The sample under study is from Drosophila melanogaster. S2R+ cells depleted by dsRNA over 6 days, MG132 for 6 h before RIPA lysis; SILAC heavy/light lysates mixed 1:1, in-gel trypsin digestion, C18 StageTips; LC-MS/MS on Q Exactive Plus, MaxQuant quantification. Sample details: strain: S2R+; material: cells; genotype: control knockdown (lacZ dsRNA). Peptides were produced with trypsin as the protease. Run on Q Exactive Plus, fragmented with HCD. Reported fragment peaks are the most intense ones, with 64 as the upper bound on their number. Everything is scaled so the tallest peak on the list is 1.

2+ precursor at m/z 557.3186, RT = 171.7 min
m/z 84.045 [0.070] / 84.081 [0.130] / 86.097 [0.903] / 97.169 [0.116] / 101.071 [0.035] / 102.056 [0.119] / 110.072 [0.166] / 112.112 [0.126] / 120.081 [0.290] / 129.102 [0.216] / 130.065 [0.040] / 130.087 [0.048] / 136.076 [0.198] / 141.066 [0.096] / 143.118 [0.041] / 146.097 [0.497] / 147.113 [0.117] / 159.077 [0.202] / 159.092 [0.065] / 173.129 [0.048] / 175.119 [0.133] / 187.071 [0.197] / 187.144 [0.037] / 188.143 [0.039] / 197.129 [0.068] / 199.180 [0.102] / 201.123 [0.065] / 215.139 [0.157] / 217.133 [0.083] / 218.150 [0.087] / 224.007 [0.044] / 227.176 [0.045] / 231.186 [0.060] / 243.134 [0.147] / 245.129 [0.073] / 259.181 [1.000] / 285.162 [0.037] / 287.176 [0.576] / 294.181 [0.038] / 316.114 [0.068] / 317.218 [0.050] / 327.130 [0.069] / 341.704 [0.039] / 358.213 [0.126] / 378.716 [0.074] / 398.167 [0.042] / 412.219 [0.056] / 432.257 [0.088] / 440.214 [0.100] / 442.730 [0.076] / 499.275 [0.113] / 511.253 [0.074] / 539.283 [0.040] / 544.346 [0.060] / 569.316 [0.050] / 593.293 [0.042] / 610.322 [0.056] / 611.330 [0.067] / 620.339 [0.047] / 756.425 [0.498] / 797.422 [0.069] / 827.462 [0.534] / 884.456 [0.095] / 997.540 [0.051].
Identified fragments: imm(K-NH3) at 84.081 | imm(L/I) at 86.097 | a(1) at 112.112 | imm(F) at 120.081 | y(1)-H2O at 129.102 | y(1)-NH3 at 130.087 | y(1) at 147.113 | y(2)-NH3 at 201.123 | y(2) at 218.150 | a(2) at 259.181 | b(2) at 287.176 | y(3) at 317.218 | PDN internal at 327.130 | b(3) at 358.213 | y(7)^2+ at 378.716 | APDN internal at 398.167 | PDNI internal at 440.214 | PDNIV internal at 539.283 | y(5) at 544.346 | PDNIVA internal at 610.322 | y(7) at 756.425 | b(7) at 797.422 | y(8) at 827.462
Possible peptides:
1) (+26)-IFAPDNIVAK - 85%
Modified residues: an acetaldehyde adduct on the N-terminus
Calculated monoisotopic mass: 1112.6230 Da
Intensity explained: 58%
Cleavages seen: 6 of 9
Protein match: Large ribosomal subunit protein eL20 (RpL18A, P41093)